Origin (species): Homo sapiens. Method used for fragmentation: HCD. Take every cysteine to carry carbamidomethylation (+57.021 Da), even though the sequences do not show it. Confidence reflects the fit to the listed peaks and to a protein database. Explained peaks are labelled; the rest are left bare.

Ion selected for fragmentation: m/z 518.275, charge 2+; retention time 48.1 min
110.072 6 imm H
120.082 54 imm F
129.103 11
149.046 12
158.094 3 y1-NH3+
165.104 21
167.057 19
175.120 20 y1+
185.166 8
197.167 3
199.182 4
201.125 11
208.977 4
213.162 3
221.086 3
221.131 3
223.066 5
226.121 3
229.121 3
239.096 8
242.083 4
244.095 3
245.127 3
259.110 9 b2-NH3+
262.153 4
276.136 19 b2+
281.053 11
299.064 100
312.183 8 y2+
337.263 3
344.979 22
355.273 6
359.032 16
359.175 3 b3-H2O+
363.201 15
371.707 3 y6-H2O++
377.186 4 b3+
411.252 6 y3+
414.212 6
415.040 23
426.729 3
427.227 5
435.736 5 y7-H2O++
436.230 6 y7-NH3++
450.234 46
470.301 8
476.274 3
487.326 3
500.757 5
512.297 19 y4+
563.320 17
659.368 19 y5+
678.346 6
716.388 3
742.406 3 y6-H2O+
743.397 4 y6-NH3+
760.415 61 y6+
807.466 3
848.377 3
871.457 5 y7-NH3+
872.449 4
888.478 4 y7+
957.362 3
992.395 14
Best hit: FQTFTVHR
Estimated probability: 0.99
Close rivals: -
Elemental formula: C48H70N14O12
Theoretical neutral mass: 1034.5298 Da
Precursor neutral mass: 1034.535 Da
Residues whose order the peaks leave open: none